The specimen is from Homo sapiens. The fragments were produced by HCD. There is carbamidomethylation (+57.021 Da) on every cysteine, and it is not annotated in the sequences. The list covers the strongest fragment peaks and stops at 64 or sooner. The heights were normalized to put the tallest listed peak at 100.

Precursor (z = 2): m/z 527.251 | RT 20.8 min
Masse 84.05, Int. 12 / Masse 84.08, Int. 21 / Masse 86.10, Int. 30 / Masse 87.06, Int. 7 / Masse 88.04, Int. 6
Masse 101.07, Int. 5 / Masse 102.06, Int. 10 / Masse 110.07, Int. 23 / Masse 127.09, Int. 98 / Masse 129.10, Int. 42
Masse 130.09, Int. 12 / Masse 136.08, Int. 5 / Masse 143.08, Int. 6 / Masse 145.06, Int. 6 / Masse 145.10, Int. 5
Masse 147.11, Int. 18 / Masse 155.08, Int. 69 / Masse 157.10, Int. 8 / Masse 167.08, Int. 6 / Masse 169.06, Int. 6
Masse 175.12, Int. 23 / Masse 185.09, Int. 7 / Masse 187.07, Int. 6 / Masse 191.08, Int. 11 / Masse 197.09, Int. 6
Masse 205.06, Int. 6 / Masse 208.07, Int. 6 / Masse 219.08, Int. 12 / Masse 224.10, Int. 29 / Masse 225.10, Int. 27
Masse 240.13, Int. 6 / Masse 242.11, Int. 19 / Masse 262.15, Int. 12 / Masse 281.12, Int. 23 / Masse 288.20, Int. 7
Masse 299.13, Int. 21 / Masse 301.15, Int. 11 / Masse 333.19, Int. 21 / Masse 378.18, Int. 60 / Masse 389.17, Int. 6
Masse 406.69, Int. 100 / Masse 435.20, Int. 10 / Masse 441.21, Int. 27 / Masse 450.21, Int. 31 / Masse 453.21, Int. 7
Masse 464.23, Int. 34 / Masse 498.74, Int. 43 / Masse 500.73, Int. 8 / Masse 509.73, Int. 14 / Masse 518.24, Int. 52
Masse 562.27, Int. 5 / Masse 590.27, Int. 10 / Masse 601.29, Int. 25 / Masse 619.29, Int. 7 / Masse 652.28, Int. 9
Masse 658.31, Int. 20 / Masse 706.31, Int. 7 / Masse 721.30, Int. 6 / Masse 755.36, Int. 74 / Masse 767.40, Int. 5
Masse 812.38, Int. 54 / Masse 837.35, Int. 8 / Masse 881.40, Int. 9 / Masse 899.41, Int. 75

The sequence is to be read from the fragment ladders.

Precursor m/z = 527.251, charge = 2+, neutral mass = 1052.487 Da.

Reading the y ions from the C-terminus, with water plus a proton (19.018) as the start:
y1 175.12: +156.10 = R
y2 262.15: +87.03 = S
y3 333.19: +71.04 = A
y4 464.23: +131.04 = M
y5 601.29: +137.06 = H
y6 658.31: +57.02 = G
y7 755.36: +97.05 = P
y8 812.38: +57.02 = G
y9 899.41: +87.03 = S
Final y -> MH+: 154.08 = possibly G + P (order not shown)

b ladder (N-terminus first), start = proton (1.007):
b2 155.08: +154.07 = possibly G + P (order not shown)
b3 242.11: +87.03 = S
b4 299.13: +57.02 = G
b6 453.21: +154.08 = possibly G + P (order not shown)
b7 590.27: +137.06 = H
b8 721.30: +131.03 = M
What is left from the last b ion to MH+ less water: 314.18 = possibly K + W (order not shown)

Putting the steps together: (154.07 Da)SGPGHMASR. This is not a full sequence.

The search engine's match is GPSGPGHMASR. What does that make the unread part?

154.07 = GP (calculated 154.074)
Its calculated mass is 1052.482 Da, and the precursor gives 1052.487.

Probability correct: 90%
Peak assignments: 110.07: imm(H), 127.09: a_2+, 145.06: internal-SG, 155.08: b_2+, 157.10: internal-PS-CO, 167.08: internal-PS-H2O, 175.12: y_1+, 185.09: internal-PS, 224.10: b_3-H2O+, 242.11: b_3+, 262.15: y_2+, 281.12: b_4-H2O+, 299.13: b_4+, 301.15: y_5++, 333.19: y_3+, 378.18: y_7++, 406.69: y_8++, 435.20: b_6-H2O+, 441.21: y_9-H2O++, 450.21: y_9++, 453.21: b_6+, 464.23: y_4+, 498.74: y_10++, 518.24: parent-H2O++, 562.27: a_7+, 590.27: b_7+, 601.29: y_5+, 658.31: y_6+, 721.30: b_8+, 755.36: y_7+, 812.38: y_8+, 881.40: y_9-H2O+, 899.41: y_9+